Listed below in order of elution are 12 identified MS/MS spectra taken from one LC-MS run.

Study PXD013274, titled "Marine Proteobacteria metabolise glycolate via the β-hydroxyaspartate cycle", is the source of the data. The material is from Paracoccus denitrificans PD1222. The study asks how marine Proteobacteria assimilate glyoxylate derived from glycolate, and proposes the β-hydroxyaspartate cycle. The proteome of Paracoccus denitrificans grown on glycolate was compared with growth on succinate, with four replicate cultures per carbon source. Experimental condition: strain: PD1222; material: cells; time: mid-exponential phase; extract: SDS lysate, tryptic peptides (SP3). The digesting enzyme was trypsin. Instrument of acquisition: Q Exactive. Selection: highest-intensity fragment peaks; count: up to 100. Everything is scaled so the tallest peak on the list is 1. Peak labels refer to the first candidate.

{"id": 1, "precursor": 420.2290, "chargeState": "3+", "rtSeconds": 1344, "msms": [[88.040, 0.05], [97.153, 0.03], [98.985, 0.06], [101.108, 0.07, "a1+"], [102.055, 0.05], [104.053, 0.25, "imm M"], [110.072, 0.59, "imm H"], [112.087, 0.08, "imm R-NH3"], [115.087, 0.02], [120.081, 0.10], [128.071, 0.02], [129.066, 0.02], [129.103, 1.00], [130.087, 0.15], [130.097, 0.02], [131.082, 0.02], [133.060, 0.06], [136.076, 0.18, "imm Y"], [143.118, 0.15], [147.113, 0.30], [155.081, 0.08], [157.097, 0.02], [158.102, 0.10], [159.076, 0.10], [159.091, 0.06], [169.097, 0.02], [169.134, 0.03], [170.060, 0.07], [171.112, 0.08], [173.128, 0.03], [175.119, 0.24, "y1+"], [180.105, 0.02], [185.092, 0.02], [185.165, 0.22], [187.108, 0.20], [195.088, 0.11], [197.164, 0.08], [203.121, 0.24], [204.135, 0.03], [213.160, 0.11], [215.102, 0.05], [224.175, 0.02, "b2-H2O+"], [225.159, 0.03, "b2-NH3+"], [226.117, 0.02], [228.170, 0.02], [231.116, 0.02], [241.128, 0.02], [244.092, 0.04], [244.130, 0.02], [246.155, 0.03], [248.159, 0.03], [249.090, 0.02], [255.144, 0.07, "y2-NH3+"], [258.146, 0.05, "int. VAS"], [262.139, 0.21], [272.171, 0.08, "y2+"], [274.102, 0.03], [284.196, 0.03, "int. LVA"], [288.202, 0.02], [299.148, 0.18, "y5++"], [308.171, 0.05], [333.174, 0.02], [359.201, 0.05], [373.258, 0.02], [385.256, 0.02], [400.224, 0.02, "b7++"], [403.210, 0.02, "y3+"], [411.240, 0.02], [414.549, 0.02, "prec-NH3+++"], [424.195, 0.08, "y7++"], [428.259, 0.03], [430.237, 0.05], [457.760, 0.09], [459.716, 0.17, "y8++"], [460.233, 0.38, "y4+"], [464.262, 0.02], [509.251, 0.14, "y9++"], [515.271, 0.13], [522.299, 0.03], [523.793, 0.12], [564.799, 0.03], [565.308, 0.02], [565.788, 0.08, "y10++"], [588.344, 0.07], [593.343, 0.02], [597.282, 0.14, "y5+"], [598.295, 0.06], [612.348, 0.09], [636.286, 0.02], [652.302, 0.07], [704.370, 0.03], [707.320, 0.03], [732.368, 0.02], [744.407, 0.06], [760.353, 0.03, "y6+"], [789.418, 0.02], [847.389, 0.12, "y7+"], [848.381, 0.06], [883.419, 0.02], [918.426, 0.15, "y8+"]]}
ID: KLVASYHGMPR
P(correct): 99%
Close rivals: n/a
Observed mass: 1257.665 Da
Probably co-isolated: DVTRPYVAPSR (3+), giving 215.102 = b2+, 359.201 = y3+, 430.237 = y4+, 732.368 = b6+, 789.418 = y7+

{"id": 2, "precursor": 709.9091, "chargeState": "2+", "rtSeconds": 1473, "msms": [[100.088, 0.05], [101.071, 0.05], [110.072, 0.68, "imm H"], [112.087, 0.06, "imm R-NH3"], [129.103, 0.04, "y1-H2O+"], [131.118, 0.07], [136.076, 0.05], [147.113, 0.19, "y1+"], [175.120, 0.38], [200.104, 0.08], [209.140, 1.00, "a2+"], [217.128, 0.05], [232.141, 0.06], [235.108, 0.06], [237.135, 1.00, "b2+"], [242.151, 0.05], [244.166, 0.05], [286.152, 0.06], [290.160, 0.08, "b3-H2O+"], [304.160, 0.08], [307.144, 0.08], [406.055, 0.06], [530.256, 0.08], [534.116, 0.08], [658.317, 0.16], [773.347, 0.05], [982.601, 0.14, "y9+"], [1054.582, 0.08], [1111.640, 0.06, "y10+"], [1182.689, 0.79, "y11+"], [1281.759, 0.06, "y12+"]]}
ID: HVAEAEGRPVLLK
P(correct): 90%
Close rivals: n/a
Observed mass: 1417.804 Da

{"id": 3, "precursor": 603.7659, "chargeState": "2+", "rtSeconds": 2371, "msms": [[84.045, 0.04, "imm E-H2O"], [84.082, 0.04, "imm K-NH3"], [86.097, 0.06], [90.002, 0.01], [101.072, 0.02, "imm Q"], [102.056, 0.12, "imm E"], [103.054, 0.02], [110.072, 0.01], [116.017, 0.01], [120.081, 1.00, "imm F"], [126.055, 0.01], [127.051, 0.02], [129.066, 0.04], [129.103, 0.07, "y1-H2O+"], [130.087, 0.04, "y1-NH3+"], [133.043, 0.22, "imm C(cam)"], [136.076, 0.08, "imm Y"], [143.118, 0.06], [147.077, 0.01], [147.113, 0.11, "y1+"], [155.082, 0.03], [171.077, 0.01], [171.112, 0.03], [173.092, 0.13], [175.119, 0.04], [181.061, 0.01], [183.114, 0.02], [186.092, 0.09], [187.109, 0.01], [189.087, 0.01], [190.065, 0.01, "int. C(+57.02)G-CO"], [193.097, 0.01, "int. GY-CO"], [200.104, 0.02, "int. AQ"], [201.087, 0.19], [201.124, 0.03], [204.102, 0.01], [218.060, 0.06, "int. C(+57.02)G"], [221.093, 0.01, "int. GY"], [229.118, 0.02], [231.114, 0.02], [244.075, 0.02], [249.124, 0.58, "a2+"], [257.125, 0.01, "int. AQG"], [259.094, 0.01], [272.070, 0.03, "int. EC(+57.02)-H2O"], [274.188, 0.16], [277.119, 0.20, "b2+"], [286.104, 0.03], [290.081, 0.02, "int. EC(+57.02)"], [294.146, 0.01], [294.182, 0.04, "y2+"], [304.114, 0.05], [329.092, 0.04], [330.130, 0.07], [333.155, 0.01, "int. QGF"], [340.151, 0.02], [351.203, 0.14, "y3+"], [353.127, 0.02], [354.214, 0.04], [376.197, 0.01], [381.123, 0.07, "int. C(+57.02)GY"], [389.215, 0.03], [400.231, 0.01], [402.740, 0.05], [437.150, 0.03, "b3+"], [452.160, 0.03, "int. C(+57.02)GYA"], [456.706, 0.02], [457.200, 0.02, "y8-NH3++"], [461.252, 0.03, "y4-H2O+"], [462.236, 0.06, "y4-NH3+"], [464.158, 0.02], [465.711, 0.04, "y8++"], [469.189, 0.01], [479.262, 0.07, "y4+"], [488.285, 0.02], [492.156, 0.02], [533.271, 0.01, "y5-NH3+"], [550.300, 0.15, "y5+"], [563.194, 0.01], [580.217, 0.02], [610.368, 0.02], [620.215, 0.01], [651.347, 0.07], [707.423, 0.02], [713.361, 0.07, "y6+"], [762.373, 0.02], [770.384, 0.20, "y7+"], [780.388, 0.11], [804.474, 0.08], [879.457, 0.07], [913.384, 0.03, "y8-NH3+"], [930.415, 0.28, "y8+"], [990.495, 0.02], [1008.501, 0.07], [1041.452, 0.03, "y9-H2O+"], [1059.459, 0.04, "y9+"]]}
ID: FEC(+57.02)GYAQGFK
P(correct): 99%
Close rivals: n/a
Observed mass: 1205.517 Da
Probably co-isolated: STDVPPPIPAGR (2+), giving 175.119 = y1+, 189.087 = b2+, 304.114 = b3+, 400.231 = y4+, 610.368 = y6+, 707.423 = y7+, 804.474 = y8+

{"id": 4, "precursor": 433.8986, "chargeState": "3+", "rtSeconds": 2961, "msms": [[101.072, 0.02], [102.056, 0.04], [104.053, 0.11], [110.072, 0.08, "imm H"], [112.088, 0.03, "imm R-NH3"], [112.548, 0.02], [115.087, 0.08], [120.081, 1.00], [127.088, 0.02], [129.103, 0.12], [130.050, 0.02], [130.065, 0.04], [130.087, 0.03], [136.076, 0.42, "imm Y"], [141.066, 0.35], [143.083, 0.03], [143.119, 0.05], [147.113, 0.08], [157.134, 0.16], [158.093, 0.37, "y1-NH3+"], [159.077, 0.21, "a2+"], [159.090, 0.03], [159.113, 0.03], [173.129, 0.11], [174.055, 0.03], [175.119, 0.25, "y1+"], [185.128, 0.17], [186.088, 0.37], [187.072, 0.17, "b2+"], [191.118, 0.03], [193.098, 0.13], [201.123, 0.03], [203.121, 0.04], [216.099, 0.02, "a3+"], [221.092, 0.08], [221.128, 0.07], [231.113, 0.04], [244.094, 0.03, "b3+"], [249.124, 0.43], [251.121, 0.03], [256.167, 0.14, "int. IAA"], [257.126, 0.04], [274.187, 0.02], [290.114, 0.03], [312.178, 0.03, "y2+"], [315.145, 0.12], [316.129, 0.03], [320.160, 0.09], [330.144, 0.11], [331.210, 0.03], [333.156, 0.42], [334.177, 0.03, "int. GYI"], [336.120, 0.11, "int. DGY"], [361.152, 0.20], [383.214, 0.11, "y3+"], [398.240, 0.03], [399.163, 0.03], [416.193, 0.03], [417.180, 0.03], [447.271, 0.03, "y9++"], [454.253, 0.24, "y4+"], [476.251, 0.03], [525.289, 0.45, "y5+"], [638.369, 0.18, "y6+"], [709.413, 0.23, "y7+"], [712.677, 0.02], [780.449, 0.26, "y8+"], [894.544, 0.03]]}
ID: ADGYIAAIAAAHR
P(correct): 99%
Close rivals: n/a
Observed mass: 1298.674 Da

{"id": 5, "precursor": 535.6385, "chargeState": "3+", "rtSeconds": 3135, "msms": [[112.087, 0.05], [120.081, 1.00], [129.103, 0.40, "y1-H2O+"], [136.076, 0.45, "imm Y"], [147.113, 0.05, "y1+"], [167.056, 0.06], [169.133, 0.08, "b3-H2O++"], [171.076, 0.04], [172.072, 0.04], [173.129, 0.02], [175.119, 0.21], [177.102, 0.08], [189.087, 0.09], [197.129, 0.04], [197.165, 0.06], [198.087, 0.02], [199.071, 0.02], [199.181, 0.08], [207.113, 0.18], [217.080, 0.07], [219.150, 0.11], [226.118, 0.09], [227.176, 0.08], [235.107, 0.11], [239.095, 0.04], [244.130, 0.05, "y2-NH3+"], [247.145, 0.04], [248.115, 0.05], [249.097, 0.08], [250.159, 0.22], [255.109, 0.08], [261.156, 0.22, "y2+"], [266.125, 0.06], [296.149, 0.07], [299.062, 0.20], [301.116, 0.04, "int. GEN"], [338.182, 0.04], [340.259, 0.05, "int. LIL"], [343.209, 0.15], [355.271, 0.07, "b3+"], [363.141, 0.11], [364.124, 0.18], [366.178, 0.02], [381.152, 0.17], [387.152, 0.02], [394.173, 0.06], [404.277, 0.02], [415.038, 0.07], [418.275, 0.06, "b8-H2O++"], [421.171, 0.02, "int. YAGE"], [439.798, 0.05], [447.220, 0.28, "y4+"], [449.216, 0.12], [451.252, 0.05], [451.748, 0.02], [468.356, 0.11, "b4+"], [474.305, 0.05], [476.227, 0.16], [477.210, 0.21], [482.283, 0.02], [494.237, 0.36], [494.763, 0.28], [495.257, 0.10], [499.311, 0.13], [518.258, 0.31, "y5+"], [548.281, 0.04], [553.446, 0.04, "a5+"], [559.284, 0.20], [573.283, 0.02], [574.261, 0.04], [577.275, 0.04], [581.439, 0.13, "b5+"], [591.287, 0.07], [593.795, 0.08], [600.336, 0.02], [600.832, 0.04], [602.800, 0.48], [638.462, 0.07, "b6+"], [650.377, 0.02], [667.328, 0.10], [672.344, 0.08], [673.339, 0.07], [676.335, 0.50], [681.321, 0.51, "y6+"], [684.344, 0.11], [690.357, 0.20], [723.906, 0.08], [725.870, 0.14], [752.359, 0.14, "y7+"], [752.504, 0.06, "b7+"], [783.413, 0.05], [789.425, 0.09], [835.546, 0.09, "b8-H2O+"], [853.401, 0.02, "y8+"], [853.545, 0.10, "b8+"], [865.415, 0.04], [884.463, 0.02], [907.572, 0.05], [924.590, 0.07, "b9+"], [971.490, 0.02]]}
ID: KLILIGNTAYAGENK
P(correct): 99%
Close rivals: n/a
Observed mass: 1603.894 Da
Probably co-isolated: QHDIPVVFSESTVSDRPAR (4+), giving 175.119 = y1+, 266.125 = b2+, 343.209 = y3+, 381.152 = b3+, 494.237 = b4+, 499.311 = y4+, 591.287 = b5+, 690.357 = b6+, 789.425 = b7+

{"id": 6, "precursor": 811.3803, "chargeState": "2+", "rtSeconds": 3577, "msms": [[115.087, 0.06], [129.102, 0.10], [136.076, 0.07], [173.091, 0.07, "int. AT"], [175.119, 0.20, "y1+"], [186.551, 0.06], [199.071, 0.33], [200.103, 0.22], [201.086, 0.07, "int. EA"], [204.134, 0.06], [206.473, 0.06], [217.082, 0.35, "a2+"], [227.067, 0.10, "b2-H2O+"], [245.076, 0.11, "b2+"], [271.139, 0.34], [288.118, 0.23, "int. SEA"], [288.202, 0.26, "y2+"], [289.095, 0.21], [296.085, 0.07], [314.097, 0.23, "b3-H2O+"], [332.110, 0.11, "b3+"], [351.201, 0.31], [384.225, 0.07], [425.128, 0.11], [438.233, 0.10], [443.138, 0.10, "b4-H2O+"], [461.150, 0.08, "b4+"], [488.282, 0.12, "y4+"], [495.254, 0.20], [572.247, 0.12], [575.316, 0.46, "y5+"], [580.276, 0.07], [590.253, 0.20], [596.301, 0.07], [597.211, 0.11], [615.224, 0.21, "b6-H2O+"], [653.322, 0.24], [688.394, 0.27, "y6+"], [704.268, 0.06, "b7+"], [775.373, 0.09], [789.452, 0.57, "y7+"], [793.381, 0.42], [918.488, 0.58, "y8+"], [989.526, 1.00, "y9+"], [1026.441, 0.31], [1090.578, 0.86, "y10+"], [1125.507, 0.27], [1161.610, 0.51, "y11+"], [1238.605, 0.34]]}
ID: EDSEATAETLSAELR
P(correct): 99%
Close rivals: n/a
Observed mass: 1620.746 Da

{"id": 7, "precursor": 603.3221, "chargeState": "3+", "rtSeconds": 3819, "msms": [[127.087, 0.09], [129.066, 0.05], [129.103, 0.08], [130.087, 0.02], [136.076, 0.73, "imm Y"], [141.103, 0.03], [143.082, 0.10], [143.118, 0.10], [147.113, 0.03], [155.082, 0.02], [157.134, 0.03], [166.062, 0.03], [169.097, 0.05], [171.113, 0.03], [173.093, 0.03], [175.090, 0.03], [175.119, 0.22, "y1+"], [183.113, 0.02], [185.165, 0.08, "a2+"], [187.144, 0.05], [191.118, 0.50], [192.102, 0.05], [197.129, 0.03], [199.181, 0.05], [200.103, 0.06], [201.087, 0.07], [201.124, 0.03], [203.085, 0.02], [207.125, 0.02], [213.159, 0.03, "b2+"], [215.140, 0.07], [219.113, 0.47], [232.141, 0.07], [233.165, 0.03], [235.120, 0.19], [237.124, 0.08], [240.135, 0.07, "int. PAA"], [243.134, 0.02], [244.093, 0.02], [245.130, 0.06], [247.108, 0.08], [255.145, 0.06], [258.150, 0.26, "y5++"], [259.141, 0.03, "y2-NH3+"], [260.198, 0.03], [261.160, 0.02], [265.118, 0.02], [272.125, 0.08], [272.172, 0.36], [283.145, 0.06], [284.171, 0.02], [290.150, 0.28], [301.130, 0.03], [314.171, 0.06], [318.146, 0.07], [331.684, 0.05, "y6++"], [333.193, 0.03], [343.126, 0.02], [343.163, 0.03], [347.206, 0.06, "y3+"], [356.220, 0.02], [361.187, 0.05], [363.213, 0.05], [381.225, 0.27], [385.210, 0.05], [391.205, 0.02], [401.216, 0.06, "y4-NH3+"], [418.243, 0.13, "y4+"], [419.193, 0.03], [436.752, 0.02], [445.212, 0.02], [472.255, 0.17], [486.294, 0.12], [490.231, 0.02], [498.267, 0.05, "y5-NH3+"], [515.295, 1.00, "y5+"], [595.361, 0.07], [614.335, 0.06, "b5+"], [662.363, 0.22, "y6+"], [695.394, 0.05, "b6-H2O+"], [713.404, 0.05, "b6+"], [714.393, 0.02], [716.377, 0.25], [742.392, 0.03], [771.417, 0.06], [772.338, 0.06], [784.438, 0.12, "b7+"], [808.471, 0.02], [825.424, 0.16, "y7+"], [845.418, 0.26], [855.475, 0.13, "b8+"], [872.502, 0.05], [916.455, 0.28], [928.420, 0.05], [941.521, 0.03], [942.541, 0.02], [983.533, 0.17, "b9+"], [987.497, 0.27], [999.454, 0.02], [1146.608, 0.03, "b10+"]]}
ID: LVYHTVAAQYFPAATR
P(correct): 99%
Close rivals: n/a
Observed mass: 1806.944 Da

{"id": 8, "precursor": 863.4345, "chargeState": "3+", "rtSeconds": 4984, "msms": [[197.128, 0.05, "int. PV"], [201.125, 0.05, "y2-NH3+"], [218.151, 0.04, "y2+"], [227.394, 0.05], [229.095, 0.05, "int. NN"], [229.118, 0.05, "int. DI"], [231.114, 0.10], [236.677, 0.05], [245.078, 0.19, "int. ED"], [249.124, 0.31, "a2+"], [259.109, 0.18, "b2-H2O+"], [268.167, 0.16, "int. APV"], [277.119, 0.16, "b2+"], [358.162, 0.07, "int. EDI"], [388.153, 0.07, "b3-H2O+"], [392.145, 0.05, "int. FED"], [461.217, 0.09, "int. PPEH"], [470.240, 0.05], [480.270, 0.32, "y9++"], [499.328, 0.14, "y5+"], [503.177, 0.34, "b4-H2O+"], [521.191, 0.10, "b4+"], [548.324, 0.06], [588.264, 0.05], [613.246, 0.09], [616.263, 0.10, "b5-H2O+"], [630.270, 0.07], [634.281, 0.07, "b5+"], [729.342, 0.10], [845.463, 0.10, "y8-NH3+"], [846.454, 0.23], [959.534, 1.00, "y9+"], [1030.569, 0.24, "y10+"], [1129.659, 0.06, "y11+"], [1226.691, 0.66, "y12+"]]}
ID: EFEDIVC(+57.02)GLNNAPVAPPEHPALAK
P(correct): 90%
Close rivals: n/a
Observed mass: 2587.282 Da

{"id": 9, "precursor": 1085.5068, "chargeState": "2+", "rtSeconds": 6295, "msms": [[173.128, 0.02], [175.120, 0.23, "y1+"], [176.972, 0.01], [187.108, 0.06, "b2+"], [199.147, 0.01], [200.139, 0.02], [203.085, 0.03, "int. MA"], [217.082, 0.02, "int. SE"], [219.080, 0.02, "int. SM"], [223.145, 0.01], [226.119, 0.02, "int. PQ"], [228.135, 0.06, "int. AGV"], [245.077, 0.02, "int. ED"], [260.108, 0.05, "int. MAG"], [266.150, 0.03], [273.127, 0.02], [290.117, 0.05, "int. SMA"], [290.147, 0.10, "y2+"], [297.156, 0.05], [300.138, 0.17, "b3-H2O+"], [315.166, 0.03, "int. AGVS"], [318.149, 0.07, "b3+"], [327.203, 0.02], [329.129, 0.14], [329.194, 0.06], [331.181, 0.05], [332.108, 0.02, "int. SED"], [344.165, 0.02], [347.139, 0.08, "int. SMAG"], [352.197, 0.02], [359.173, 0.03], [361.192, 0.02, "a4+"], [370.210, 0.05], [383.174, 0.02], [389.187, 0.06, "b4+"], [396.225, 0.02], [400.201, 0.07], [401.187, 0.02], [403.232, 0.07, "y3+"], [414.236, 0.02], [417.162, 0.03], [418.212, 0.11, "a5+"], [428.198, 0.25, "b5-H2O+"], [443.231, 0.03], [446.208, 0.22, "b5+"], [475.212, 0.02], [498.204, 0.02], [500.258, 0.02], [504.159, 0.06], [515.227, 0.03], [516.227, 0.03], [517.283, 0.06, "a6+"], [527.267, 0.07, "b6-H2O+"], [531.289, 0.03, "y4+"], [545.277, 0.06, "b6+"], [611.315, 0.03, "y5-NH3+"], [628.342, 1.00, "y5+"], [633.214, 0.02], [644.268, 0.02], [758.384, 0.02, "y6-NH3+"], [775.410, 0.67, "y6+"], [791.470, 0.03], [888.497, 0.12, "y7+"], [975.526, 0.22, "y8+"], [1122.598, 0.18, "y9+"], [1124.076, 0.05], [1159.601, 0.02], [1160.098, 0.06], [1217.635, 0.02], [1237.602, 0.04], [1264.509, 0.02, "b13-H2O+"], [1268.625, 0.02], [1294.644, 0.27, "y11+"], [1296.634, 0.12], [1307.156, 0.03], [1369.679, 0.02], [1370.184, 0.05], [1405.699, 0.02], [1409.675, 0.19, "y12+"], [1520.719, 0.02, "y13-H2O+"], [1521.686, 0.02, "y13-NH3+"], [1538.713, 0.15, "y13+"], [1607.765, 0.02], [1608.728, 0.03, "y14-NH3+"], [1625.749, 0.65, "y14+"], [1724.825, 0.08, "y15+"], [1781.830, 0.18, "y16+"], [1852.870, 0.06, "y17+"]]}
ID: VSMAGVSEDGDFSIFPQIDR
P(correct): 99%
Close rivals: n/a
Observed mass: 2168.999 Da

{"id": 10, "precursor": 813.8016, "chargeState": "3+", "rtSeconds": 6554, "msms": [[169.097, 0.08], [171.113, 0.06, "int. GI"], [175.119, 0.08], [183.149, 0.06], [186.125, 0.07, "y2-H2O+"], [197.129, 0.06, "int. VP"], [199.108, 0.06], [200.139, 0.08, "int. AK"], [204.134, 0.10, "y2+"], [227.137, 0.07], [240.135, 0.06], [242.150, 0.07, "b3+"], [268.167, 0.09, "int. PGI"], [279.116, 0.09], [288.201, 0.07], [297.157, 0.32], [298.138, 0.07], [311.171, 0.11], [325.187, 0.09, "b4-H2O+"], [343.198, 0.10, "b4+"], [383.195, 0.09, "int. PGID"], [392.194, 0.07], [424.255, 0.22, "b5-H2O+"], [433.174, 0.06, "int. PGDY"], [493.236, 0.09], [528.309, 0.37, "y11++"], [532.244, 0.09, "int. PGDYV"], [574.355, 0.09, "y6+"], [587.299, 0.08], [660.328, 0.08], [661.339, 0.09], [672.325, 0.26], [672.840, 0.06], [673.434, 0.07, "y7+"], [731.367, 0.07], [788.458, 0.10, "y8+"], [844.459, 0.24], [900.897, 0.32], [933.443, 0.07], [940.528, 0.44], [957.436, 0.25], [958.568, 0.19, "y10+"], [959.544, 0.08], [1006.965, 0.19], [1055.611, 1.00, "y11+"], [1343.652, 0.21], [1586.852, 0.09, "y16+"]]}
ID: AGITVVLAKPGDYVPGIDVTLGVGK
P(correct): 90%
Close rivals: n/a
Observed mass: 2438.383 Da

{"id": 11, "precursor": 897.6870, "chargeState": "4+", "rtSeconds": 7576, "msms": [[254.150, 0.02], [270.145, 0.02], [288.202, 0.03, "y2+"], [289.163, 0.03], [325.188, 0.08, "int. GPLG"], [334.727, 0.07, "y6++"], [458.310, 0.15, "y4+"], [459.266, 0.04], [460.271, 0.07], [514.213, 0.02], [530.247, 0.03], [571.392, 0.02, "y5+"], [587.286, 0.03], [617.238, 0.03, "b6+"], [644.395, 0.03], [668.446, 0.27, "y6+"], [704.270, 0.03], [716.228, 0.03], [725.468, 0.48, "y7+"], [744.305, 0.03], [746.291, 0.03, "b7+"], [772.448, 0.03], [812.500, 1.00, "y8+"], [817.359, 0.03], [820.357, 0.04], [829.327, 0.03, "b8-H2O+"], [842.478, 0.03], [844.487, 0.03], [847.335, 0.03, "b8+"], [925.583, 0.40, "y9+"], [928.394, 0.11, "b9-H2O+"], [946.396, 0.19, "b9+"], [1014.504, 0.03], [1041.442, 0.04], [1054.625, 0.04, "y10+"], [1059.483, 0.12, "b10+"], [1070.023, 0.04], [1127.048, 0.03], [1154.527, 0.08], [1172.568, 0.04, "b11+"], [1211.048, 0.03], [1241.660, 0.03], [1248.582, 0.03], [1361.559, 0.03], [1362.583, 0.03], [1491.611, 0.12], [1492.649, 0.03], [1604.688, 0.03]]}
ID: LEGDSDETVLISSYLC(+57.02)HPSMANNELSGPLGLLR
P(correct): 90%
Close rivals: n/a
Observed mass: 3586.719 Da

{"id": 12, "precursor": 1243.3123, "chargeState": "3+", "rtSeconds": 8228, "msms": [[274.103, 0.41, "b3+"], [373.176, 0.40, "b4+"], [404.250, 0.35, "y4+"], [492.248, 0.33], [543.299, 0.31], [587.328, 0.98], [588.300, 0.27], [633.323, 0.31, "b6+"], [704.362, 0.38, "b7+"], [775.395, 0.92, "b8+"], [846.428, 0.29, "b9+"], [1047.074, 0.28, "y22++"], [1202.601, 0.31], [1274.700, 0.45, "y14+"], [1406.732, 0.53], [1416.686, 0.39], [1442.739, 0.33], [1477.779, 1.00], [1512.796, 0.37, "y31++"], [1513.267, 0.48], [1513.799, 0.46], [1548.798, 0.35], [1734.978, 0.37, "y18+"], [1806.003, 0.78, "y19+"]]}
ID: ASDVFLAAAAYQQLADATDAPIHLGITEAGGLTAGTVK
P(correct): 90%
Close rivals: n/a
Observed mass: 3726.915 Da